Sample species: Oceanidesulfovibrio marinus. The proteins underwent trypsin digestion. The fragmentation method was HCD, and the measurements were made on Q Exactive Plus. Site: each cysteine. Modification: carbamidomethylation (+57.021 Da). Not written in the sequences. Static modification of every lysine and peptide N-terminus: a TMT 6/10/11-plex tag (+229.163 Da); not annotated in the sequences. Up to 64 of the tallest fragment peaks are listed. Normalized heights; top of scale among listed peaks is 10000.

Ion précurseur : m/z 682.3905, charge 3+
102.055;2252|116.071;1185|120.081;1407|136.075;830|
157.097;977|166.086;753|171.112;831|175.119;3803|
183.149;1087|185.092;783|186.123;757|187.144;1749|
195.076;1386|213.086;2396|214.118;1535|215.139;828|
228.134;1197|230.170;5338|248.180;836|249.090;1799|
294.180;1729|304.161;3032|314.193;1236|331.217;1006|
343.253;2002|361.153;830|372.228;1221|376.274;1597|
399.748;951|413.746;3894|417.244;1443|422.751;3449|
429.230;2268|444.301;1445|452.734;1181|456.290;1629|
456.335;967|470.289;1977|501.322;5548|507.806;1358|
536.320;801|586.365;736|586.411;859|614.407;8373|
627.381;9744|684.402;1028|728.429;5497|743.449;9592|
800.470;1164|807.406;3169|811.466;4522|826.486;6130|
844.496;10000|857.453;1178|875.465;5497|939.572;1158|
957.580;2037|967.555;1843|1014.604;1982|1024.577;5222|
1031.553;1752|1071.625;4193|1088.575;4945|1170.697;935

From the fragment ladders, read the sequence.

The precursor m/z of 682.3905 at charge 3+ translates to a neutral mass of 2044.150 Da.

From a start of water plus a proton (19.018), the y ions read from the C-terminal end:
y1 175.119: +156.101 = R
y2 304.161: +129.042 = E
y3 417.244: +113.083 = L/I
y5 627.381: +210.137 = perhaps L/I + P (order unknown)
y6 728.429: +101.048 = T
y7 875.465: +147.036 = M(+15.99)
y ion 1031.553: +156.088 = perhaps R, or G + V (order unknown)
y ion 1088.575: +57.022 = G
Subtracting the last y ion from MH+: 956.58 = an open gap

Take a proton (1.007) as the start and read the b series from the N-terminus:
b1 331.217: +330.210 = T with the terminal +229.16
b2 444.301: +113.084 = L/I
b3 501.322: +57.021 = G
b4 614.407: +113.085 = L/I
b5 743.449: +129.042 = E
b6 844.496: +101.047 = T
b7 957.580: +113.084 = L/I
b8 1014.604: +57.024 = G
b9 1071.625: +57.021 = G
b10 1170.697: +99.072 = V

Together the steps give TLGLETLGGVM(ox)T[210.137]LER, with each open stretch written as its mass. L stands for leucine or isoleucine, which have the same mass.

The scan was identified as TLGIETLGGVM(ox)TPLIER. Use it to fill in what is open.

210.137: PL, 210.137 by calculation
The whole peptide comes to 2044.144 Da, against 2044.150 measured.

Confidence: 0.99
Assignments: imm E at 102.055 | GV internal at 157.097 | LG internal at 171.112 | y1 at 175.119 | TL-CO internal at 187.144 | GGV internal at 214.118 | TL internal at 215.139 | LGG internal at 228.134 | tag ion at 230.170 | M(ox)T internal at 249.090 | y2 at 304.161 | y5^2 at 314.193 | b1 at 331.217 | GGVM(ox) internal at 361.153 | y3 at 417.244 | y7-H2O^2 at 429.230 | b2 at 444.301 | b3 at 501.322 | a4 at 586.411 | b4 at 614.407 | y5 at 627.381 | y6 at 728.429 | b5 at 743.449 | y7-CH4SO at 811.466 | b6-H2O at 826.486 | b6 at 844.496 | y7-H2O at 857.453 | y7 at 875.465 | b7-H2O at 939.572 | b7 at 957.580 | y9-CH4SO at 967.555 | b8 at 1014.604 | y10-CH4SO at 1024.577 | y9 at 1031.553 | b9 at 1071.625 | y10 at 1088.575 | b10 at 1170.697